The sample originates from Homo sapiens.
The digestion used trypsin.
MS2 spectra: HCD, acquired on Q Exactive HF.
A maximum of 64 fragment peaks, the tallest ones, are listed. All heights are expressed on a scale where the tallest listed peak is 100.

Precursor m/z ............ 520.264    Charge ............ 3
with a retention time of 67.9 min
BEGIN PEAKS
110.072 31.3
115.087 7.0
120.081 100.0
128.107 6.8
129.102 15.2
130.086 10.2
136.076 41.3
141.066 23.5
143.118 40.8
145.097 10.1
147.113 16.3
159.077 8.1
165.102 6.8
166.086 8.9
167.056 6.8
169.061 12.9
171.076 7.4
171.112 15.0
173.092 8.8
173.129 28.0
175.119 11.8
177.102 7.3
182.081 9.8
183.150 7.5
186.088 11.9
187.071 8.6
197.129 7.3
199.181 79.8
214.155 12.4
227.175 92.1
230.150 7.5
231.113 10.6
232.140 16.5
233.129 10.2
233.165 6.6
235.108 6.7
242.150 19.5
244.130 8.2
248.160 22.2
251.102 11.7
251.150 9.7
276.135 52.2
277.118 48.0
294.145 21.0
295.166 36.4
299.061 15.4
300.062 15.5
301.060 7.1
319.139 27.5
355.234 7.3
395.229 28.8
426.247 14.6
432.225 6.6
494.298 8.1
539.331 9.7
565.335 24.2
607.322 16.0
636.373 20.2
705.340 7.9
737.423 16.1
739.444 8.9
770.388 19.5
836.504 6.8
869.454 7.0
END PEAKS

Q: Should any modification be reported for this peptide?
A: No.

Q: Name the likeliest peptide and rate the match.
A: ANSTDYGLTAAVFTK (confidence 0.99)

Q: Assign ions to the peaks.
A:
y(1)	147.113
y(2)	248.160
y(3)	395.229
y(4)	494.298
y(5)	565.335
y(6)	636.373
y(7)	737.423
b(2)	186.088
y(1)-H2O	129.102
y(1)-NH3	130.086
y(2)-H2O	230.150
b(2)-NH3	169.061
internal AAV	242.150
internal TAA	244.130
imm(F)	120.081
imm(Y)	136.076

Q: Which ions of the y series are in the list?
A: y1, y2, y3, y4, y5, y6 and y7.

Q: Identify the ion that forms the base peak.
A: m/z 120.081, ion imm(F), the immonium ion of phenylalanine.

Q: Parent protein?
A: Retinaldehyde dehydrogenase 3 (ALDH1A3, P47895), residues 432 to 446.

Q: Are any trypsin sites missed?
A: It has none.